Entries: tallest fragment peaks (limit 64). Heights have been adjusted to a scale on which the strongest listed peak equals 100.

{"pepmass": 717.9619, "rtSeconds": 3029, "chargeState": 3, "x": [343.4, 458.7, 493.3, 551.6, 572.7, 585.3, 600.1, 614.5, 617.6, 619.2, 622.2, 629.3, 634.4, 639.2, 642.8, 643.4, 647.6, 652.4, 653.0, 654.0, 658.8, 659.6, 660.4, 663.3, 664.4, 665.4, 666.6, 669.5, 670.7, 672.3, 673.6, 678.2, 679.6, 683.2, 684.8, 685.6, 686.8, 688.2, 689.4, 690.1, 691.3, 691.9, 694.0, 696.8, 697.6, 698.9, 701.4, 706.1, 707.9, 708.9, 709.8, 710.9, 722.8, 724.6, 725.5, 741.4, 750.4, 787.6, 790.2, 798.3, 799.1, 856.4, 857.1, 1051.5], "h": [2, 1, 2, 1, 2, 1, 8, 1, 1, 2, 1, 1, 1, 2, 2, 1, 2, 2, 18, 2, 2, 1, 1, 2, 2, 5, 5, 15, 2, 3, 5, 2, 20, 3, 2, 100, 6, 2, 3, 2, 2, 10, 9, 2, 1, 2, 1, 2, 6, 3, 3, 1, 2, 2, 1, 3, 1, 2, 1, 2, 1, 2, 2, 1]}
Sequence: (tmt)-C(cam)S(ph)LQREDS(ph)DGGTGGPAR
Match probability: 0.95
Modifications: a TMT 6/10/11-plex tag on the N-terminus, carbamidomethylation on C1, phosphorylation on S2 and phosphorylation on S8 | Theoretical neutral mass: 2150.8656 Da | Matched intensity: 42% | Bonds covered: 2 of 16 | Protein: Tetratricopeptide repeat protein 9B (Ttc9b, Q9D6E4) | Protein positions: 219-235
Fragment matches: prec-H3PO4+++ 685.6, b9-H3PO4++ 691.9, y12++ or b7++ 600.1, y8 672.3, b8++ 683.2, b3-H2O 652.4

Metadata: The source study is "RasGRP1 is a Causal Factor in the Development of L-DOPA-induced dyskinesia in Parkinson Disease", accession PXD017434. organism=Mus musculus. Striatum lysed in RIPA, acetone precipitated, reduced/alkylated, trypsin digested, TMT labelled and pooled; phosphopeptides enriched with Fe-NTA; nanoLC on PepMap C18 (240 min gradient), Orbitrap Fusion SPS-MS3. Sample conditions: material: striatum; treatment: L-DOPA; extract: phosphopeptide enrichment (Fe-NTA). The sample was digested using trypsin. Which instrument and fragmentation? Orbitrap Fusion and CID. The fragment scans are low resolution (about ±0.5 m/z).